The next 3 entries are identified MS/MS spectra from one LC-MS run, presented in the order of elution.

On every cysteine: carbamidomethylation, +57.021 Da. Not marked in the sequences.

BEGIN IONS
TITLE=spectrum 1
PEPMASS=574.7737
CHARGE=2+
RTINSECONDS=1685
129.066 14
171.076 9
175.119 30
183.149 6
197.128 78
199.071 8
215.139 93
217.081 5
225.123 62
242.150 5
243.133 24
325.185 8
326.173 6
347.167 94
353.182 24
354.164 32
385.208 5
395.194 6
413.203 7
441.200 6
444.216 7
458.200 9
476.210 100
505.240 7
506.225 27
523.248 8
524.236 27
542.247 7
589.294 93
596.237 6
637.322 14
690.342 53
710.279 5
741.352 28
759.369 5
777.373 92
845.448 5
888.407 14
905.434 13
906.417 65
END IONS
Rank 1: EIQ(+0.98)STLEGDR
Confidence: confident
Next best: -
Elemental formula: C46H77N13O21
Peak labels:
175.119  y1
199.071  int(Q(+0.98)S-H2O)
215.139  a2
217.081  int(Q(+0.98)S)
225.123  b2-H2O
243.133  b2
347.167  y3
354.164  b3-H2O
441.200  b4-H2O
458.200  y4-H2O
476.210  y4
542.247  b5-H2O
589.294  y5
690.342  y6
759.369  y7-H2O
777.373  y7
888.407  y8-H2O
906.417  y8

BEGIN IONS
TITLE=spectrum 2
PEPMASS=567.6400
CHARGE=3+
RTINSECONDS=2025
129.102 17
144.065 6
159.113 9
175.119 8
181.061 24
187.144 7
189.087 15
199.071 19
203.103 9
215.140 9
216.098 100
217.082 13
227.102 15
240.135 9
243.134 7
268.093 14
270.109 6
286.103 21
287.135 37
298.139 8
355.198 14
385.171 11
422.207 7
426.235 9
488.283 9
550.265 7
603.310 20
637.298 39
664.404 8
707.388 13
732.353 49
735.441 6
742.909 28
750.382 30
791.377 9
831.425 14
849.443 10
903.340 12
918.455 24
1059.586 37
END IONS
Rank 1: SQAPEKPLVISQMGSK picked at isotope +1
Confidence: fairly confident
Next best: -
Elemental formula: C73H126N20O24S
Peak labels:
129.102  y1-H2O
199.071  b2-NH3
216.098  b2
227.102  int(PE)
270.109  b3-NH3
287.135  b3
298.139  int(APE)
355.198  int(PEK)
422.207  y4
426.235  b8²⁺
550.265  y5
637.298  y6
664.404  int(PEKPLV)
707.388  y13²⁺
742.909  y14²⁺
750.382  y7
849.443  y8
1059.586  y10

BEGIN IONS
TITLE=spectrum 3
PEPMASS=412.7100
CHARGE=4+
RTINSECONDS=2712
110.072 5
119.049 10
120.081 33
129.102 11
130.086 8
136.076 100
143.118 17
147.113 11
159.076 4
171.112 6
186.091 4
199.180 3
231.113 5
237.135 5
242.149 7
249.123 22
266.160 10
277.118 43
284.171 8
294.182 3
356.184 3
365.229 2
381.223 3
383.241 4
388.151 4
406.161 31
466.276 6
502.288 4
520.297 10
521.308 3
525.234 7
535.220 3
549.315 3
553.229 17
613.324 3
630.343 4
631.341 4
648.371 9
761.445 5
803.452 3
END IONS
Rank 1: FEEFYGLLQHVHK picked at isotope +1
Confidence: fairly confident
Next best: -
Elemental formula: C79H111N19O20
Peak labels:
110.072  H immonium
120.081  F immonium
129.102  y1-H2O
130.086  y1-NH3
136.076  Y immonium
143.118  int(GL-CO)
147.113  y1
171.112  int(GL)
237.135  int(HV)
242.149  int(LQ)
249.123  a2
266.160  y2-H2O
277.118  b2
284.171  y2
365.229  y3-H2O
381.223  y6²⁺
383.241  y3
388.151  b3-H2O
406.161  b3
466.276  y8²⁺
502.288  y4-H2O
520.297  y4
525.234  a4
535.220  b4-H2O
553.229  b4
761.445  y6

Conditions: Taxonomy: Homo sapiens. Digestion was done with trypsin. Which fragmentation method? HCD.